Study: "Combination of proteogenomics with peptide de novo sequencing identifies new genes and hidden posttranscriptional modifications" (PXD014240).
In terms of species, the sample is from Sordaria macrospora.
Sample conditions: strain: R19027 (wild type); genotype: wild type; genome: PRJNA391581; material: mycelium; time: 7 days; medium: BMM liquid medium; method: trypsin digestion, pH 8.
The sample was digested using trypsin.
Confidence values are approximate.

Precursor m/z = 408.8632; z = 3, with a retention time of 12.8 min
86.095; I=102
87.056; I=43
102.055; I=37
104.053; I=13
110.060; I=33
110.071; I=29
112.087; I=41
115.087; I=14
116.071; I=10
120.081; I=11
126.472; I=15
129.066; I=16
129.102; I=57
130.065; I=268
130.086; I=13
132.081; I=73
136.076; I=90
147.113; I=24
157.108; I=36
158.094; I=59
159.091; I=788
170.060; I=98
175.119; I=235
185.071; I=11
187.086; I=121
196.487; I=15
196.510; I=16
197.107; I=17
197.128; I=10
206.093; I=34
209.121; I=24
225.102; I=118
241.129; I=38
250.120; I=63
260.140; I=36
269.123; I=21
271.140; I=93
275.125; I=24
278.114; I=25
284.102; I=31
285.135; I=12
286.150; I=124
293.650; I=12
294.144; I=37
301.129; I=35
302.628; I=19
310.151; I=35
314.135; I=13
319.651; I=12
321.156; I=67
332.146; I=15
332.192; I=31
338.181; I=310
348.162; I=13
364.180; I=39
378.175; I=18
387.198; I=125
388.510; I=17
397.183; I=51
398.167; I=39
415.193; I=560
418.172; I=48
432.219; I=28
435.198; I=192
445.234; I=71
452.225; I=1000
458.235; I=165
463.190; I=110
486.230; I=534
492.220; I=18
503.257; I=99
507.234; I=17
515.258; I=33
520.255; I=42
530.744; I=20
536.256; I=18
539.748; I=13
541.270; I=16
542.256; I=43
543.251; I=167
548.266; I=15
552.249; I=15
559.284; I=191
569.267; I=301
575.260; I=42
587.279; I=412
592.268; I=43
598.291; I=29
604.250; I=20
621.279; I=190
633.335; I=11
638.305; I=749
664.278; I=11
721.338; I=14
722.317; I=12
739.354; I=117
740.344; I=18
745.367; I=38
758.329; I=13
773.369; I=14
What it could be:
* REEATWNYR [99%]
Calculated monoisotopic mass: 1223.5683 Da
Explained intensity: 72%
Bond coverage: 7 of 8
Protein: Serine hydrolase domain-containing protein (SMACR_09108, A0A8S8ZE70)
Protein positions: 184-192
Observed mass: 1223.568 Da
Marked peaks: [(87.06, "imm(N)"), (102.06, "imm(E)"), (112.09, "imm(R-NH3)"), (136.08, "imm(Y)"), (157.11, "y1-H2O"), (158.09, "y1-NH3"), (159.09, "imm(W)"), (175.12, "y1"), (250.12, "internal NY-CO"), (269.12, "b2-NH3"), (278.11, "internal NY"), (285.14, "b5-H2O²⁺"), (286.15, "b2"), (294.14, "b5²⁺"), (301.13, "internal WN"), (321.16, "y2-NH3"), (338.18, "y2"), (378.18, "b6-H2O²⁺"), (387.20, "a3"), (397.18, "b3-H2O"), (398.17, "b3-NH3"), (415.19, "b3"), (435.20, "y3-NH3"), (452.23, "y3"), (458.24, "a4"), (486.23, "b4"), (559.28, "a5"), (569.27, "b5-H2O"), (587.28, "b5"), (621.28, "y4-NH3"), (638.31, "y4"), (721.34, "y5-H2O"), (739.35, "y5")]
Likely co-fragmented peptide: HHGIM(ox)IGMGQK (3+, m/z 408.87): y1 147.11, b2 275.13, b3 332.15, y3 332.19, b4 445.23, y5 520.26, b5 592.27, y6 633.34